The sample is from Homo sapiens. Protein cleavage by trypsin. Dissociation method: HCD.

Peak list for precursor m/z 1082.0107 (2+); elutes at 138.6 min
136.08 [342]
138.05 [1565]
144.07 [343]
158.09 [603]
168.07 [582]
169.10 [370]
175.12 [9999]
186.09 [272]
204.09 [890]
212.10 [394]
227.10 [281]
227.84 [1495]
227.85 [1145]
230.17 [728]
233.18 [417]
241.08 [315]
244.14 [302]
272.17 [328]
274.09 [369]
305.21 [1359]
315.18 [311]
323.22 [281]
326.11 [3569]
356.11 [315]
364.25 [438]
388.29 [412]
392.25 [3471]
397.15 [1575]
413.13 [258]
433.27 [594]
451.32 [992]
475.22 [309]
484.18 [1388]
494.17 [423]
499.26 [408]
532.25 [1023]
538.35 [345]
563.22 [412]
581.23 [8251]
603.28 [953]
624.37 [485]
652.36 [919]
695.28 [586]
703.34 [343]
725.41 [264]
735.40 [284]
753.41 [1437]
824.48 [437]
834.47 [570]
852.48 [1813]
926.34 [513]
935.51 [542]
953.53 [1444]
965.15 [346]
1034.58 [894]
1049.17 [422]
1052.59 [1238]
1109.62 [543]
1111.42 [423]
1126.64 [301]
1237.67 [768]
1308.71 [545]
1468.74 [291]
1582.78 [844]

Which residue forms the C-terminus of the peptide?
Arginine, symbol R.

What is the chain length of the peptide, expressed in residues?
A total of 17 residues.

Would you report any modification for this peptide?
Modified: yes (a TMTpro tag on the N-terminus, carbamidomethylation on C11 and trioxidation on C16).

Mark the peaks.
  136.08 Y immonium
  158.09 y(1)-NH3
  175.12 y(1)
  186.09 int(GQ)
  212.10 int(NP)
  305.21 whole tag
  326.11 y(2)
  364.25 a(1)
  392.25 b(1)
  397.15 y(3)
  484.18 y(4)
  563.22 y(5)-H2O
  581.23 y(5)
  624.37 a(3)
  652.36 b(3)
  695.28 y(6)
  725.41 a(4)
  735.40 b(4)-H2O
  753.41 b(4)
  824.48 a(5)
  834.47 b(5)-H2O
  852.48 b(5)
  926.34 y(8)
  935.51 b(6)-H2O
  953.53 b(6)
  1034.58 b(7)-H2O
  1052.59 b(7)
  1109.62 b(8)
  1111.42 y(10)
  1237.67 b(9)
  1308.71 b(10)
  1468.74 b(11)
  1582.78 b(12)

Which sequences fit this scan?
(tmtpro)-SPYTVTVGQAC(cam)NPSAC(triox)R (90%)

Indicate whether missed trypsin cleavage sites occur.
Zero.

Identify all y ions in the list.
y1, y2, y3, y4, y5, y6, y8 and y10.